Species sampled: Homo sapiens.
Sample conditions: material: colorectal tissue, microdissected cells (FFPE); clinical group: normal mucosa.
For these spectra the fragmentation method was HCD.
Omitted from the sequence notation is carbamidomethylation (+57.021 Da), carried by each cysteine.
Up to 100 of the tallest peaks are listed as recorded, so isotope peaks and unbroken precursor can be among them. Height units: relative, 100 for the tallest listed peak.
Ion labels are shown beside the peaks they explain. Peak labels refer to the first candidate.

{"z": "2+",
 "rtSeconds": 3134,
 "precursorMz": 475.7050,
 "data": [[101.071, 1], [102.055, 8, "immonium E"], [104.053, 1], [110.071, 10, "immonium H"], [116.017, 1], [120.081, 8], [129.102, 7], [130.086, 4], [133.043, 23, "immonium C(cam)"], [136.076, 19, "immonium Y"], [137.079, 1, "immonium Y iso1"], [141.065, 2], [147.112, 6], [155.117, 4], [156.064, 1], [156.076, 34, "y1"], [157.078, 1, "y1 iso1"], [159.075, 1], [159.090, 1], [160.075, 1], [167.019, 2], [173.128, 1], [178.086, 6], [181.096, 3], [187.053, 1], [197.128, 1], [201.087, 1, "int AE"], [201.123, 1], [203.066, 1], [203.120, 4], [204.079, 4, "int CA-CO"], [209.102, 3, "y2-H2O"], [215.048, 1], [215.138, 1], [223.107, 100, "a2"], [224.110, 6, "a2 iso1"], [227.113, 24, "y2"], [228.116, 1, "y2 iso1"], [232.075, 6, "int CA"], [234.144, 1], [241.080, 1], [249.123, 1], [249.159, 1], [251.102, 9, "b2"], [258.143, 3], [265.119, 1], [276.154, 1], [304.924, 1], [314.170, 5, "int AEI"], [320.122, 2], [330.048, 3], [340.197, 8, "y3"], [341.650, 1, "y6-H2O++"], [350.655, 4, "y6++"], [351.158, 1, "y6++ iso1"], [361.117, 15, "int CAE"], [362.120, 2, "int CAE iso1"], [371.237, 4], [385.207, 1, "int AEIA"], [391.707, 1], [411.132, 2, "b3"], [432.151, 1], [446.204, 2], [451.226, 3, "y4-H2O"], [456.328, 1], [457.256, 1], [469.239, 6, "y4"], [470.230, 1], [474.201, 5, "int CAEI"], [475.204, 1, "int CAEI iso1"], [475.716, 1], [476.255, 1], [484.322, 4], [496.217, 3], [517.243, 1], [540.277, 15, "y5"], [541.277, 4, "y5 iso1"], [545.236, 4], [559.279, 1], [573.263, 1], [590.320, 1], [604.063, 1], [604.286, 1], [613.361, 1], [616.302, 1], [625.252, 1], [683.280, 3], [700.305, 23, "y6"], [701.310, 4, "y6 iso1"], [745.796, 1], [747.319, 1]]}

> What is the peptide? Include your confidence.
1. SYCAEIAH (prob. 99%)

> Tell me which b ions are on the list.
b2 and b3.

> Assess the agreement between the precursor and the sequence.
Against the calculated m/z of 475.7055, the error is -1.0 ppm.

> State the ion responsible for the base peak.
The peak at m/z 223.107 is assigned to a2, which represents the first 2 residues (SY), charge 1+, minus CO.

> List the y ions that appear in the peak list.
y1, y2, y3, y4, y5 and y6.